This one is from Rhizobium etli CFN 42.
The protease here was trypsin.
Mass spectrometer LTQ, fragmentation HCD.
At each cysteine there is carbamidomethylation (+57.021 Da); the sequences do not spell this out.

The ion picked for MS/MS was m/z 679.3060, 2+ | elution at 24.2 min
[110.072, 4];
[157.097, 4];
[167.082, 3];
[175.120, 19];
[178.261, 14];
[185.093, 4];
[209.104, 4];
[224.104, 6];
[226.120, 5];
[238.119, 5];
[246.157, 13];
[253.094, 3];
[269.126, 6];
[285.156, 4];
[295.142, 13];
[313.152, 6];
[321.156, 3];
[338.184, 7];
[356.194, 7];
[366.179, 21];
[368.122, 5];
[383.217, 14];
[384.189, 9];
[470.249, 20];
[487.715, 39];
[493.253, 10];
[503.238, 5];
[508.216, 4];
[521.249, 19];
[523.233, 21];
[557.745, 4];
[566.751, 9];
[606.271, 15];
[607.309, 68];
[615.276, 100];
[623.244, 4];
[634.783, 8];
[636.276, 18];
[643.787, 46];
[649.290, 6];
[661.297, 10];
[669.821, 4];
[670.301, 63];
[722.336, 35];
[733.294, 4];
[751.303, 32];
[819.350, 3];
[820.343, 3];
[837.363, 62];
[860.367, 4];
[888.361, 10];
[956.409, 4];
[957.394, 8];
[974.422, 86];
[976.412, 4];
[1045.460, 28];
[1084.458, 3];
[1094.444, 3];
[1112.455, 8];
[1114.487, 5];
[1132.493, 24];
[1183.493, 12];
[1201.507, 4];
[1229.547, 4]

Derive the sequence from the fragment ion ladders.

The precursor at m/z 679.3060 with charge 2+ has a neutral mass of 1356.597 Da.

y series, read from the C-terminus, beginning at water plus a proton (19.018):
y1 175.120: +156.102 = R
y2 246.157: +71.037 = A
y3 383.217: +137.060 = H
y4 470.249: +87.032 = S
y5 607.309: +137.060 = H
y6 722.336: +115.027 = D
y7 837.363: +115.027 = D
y8 974.422: +137.059 = H
y9 1045.460: +71.038 = A
y10 1132.493: +87.033 = S
y11 1229.547: +97.054 = P
Last y ion to whole peptide (MH+): 128.06 = a gap that may be Q, or A + G (this step gives no order)

Starting from a proton (1.007), the b series reads from the N-terminus:
b? 226.120: +225.113 = a gap that may be P + Q (this step gives no order)
b? 313.152: +87.032 = S
b? 384.189: +71.037 = A
b? 521.249: +137.060 = H
b? 636.276: +115.027 = D
b? 751.303: +115.027 = D
b? 888.361: +137.058 = H
b? 1112.455: +224.094 = a gap that may be H + S (this step gives no order)
b? 1183.493: +71.038 = A
Taking water and the last b ion from MH+ leaves 156.10 = R

From these steps alone: (128.06 Da)PSAHDDHSHAR.

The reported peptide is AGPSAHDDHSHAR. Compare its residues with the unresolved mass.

128.06: AG, 128.059 by calculation
The peptide's calculated mass is 1356.592 Da.

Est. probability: 99%
Marked peaks: 175.12 is y1, 246.16 is y2, 383.22 is y3, 470.25 is y4, 607.31 is y5, 722.34 is y6, 837.36 is y7, 974.42 is y8, 487.72 is y8++, 1045.46 is y9, 523.23 is y9++, 1132.49 is y10, 566.75 is y10++, 1229.55 is y11, 615.28 is y11++, 643.79 is y12++, 226.12 is b3, 313.15 is b4, 384.19 is b5, 521.25 is b6, 636.28 is b7, 751.30 is b8, 888.36 is b9, 1112.46 is b11, 1183.49 is b12, 819.35 is y7-H2O, 820.34 is y7-NH3, 956.41 is y8-H2O, 1114.49 is y10-H2O, 557.75 is y10-H2O++, 606.27 is y11-H2O++, 634.78 is y12-H2O++, 295.14 is b4-H2O, 366.18 is b5-H2O, 503.24 is b6-H2O, 733.29 is b8-H2O, 1094.44 is b11-H2O, 285.16 is a4, 356.19 is a5, 493.25 is a6, 860.37 is a9, 1084.46 is a11, 670.30 is precursor-H2O++, 157.10 is internal PS-CO, 167.08 is internal PS-H2O, 185.09 is internal PS, 209.10 is internal AH, 253.09 is internal HD, 368.12 is internal HDD, 508.22 is internal PSAHD, 623.24 is internal PSAHDD, 110.07 is Imm-H